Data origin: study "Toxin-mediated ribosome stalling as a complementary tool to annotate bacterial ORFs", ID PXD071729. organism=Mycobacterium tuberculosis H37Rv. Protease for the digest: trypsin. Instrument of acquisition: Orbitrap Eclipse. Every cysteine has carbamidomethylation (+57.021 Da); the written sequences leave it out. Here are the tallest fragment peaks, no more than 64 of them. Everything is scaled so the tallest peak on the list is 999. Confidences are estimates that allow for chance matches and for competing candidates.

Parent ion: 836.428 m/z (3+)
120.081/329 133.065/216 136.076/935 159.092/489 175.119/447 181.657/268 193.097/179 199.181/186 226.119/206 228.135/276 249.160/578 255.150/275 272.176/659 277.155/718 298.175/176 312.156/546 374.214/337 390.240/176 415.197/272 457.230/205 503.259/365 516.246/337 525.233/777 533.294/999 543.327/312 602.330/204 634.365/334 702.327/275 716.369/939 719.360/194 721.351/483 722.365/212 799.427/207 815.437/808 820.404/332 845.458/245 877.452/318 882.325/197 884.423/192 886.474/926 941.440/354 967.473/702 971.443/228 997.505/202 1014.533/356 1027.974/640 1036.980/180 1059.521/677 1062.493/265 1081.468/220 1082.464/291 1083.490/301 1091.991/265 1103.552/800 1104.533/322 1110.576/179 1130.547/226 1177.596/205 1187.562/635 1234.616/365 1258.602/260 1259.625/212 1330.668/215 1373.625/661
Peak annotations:
175.12	y1 +R
374.21	y3 +AQ
503.26	y4 +E
602.33	y5 +V
716.37	y6 +N
815.44	y7 +V
886.47	y8 +A
1014.53	y9 +Q
1177.60	y10 +Y
1234.62	y11 +G
1059.52	y19++
277.16	b2 +LY
390.24	b3 +L
799.43	b7
1110.58	b10 +DPV
1330.67	b12 +YG
997.51	y9-NH3
249.16	a2
312.16	int(DPV)
525.23	int(PPSQD)
136.08	Imm-Y
Interpretation: LYLPPSQDPVYGYQAVNVEAQR
Confidence: near certain, 99%
Chemical formula: C114H171N29O35
Theoretical neutral mass: 2506.2492 Da
Matched intensity: 41%
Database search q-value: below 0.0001
Protein's organism: Mycobacterium tuberculosis
Observed mass: 2506.262 Da
Residues whose order the peaks leave open: L1-Y2, P4-Q7, D8-V10, A20-Q21